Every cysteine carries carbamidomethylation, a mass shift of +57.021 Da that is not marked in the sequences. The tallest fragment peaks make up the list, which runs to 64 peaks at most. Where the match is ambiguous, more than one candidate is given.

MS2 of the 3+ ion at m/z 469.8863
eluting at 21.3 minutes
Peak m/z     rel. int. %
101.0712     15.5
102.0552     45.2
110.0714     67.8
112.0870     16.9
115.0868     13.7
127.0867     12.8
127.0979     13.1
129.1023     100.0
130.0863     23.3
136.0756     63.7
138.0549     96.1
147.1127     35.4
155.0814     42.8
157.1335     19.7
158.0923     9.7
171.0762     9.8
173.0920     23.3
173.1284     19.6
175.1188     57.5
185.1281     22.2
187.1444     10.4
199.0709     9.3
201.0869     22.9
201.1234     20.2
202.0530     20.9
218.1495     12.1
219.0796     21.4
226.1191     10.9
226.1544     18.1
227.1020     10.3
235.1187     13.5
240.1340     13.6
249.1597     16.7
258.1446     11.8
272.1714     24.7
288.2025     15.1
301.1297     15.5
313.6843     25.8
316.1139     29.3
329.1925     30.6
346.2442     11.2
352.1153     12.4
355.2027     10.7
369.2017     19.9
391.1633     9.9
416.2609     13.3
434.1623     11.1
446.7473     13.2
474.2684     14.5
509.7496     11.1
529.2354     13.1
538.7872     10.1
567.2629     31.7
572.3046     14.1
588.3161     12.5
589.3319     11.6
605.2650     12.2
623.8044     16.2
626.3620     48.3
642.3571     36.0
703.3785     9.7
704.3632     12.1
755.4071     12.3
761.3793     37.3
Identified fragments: y1 147.11, y2 218.15, y3 346.24, y5 589.33, y6 704.36, y7 761.38, b2 219.08, y1-H2O 129.10, y1-NH3 130.09, y2-NH3 201.12, y5-NH3 572.30, b2-CH4SO 155.08, b3-CH4SO 226.12, immonium Q 101.07, immonium E 102.06
Rank 1: AM(ox)AEDLGDQDKAK (confidence 0.90)
Modified residues: oxidation on M2
Theoretical neutral mass: 1406.6348 Da
Precursor mass error: +1.6 ppm
Explained intensity: 28%
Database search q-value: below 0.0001
Protein: RNA polymerase-associated protein RTF1 homolog (RTF1, Q92541)
Protein's organism: Homo sapiens
Precursor neutral mass: 1406.637 Da

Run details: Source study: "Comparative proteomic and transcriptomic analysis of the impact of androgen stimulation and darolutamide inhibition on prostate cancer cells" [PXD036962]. The sample under study is from Homo sapiens. The sample: strain: VCaP; material: prostate cancer cell line. Enzyme used for proteolysis: trypsin. Recorded with HCD fragmentation (instrument: Q Exactive Plus).